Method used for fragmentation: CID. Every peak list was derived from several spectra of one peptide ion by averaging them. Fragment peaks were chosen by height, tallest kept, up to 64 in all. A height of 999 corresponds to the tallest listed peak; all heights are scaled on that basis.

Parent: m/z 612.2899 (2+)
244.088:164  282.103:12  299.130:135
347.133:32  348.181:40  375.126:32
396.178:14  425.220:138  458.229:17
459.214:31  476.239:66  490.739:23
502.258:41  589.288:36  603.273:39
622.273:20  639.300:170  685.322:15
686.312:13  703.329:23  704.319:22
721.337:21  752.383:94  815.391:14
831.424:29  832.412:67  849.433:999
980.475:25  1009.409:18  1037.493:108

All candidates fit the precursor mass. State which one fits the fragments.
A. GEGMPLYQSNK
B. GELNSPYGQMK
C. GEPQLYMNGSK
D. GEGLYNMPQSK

A: GEGMPLYQSNK. A count of matched b and y ions gives 11 for A, 1 for B, 1 for C and 5 for D.

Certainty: high
Matched peaks:
  244.088 b3
  347.133 a4
  348.181 y3
  375.126 b4
  425.220 y7(2+)
  458.229 y4-18
  459.214 y4-17
  476.239 y4
  490.739 y8(2+)
  502.258 internal PLYQ
  589.288 internal PLYQS
  603.273 precursor-18(2+)
  622.273 y5-17
  639.300 y5
  703.329 internal PLYQSN
  752.383 y6
  831.424 y7-18
  832.412 y7-17
  849.433 y7
  980.475 y8
  1037.493 y9